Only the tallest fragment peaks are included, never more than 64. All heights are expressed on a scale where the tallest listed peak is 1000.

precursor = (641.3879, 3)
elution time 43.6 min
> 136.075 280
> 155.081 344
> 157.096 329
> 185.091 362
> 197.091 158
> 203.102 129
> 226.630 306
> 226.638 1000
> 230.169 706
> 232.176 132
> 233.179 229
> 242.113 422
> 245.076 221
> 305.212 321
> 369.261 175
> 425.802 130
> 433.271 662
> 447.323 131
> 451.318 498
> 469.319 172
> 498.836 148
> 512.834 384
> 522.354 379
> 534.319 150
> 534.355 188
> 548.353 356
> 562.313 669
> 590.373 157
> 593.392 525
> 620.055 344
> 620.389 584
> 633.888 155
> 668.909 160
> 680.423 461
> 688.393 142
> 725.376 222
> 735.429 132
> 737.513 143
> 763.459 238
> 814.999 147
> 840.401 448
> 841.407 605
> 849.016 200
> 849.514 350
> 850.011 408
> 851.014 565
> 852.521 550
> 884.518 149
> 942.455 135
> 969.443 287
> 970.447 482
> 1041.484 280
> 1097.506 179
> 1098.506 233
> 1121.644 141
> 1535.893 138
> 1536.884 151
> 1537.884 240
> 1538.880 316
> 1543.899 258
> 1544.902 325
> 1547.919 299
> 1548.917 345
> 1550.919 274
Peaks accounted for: 451.318 [y(1)]; 522.354 [y(2)]; 593.392 [y(3)]; 680.423 [y(4)]; 737.513 [b(1)]; 369.261 [b(1) 2+]; 425.802 [b(2) 2+]; 469.319 [b(3) 2+]; 512.834 [b(4) 2+]; 548.353 [b(5) 2+]; 763.459 [y(5)-CH4SO]; 1121.644 [y(9)-CH4SO]; 620.055 [precursor-CH4SO 3+]; 305.212 [whole tag]; 620.389 [precursor-CH4SO 3+ 13C]
Match: [TMTpro]-K[TMTpro]LSSAM[Oxidation]SAAK[TMTpro]
Estimated confidence: firm, 99%
Backbone bonds with an ion: 9 of 9; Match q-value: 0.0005; Protein: Malate dehydrogenase, cytoplasmic (Mdh1, P14152); Precursor neutral mass: 1921.142 Da; Residues whose order the peaks leave open: none

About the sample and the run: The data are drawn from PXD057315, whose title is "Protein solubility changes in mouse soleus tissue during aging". The analysed material came from Mus musculus. Tissue fractions run on short gels, in-gel trypsin digestion, 18-plex TMT labelling, basic pH reverse phase fractionation, nano C18 LC-MS/MS (90 min gradient) on Orbitrap Exploris 480, data-dependent HCD. Experimental condition: run type: fraction series; material: soleus muscle; fraction: 30. Enzymatic digestion was performed using trypsin. Recorded with HCD fragmentation (instrument: Orbitrap Exploris 480).